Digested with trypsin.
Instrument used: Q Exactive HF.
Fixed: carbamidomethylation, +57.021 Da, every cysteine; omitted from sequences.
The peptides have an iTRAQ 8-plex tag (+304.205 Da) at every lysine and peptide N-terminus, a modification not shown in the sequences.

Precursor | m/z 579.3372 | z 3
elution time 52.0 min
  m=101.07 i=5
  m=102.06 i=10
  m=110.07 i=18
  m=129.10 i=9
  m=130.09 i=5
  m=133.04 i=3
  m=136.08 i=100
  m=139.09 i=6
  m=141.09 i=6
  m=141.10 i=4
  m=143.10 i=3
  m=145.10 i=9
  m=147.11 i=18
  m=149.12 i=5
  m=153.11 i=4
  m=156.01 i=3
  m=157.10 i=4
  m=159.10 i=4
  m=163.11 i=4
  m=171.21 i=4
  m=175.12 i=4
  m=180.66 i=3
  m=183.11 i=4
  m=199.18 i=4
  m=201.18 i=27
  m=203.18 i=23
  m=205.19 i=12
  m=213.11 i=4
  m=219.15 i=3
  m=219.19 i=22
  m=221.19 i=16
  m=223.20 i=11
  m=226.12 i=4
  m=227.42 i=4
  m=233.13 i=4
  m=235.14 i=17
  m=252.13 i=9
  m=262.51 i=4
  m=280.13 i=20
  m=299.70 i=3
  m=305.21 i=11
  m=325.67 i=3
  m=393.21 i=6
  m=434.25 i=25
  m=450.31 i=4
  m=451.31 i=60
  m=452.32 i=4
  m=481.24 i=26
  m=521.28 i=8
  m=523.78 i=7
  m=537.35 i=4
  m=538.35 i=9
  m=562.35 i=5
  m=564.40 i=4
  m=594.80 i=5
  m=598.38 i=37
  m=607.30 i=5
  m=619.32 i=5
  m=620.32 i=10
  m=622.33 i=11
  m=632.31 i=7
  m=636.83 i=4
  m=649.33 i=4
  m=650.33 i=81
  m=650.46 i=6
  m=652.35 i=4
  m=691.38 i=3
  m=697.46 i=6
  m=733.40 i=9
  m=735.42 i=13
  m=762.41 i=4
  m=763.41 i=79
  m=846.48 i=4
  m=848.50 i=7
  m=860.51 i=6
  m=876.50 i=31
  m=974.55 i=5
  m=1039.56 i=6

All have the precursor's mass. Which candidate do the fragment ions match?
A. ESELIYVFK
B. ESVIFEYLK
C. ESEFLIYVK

Choose A, ESELIYVFK.

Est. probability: 99%
Marked peaks:
y1: 451.31
y2: 598.38
y2(2+): 299.70
y3: 697.46
y4: 860.51
b1: 434.25
b2: 521.28
b3: 650.33
b4: 763.41
b5: 876.50
b6: 1039.56
b3-H2O: 632.31
a3: 622.33
a4: 735.42
a5: 848.50
imm(E): 102.06
imm(Y): 136.08
cleaved tag: 305.21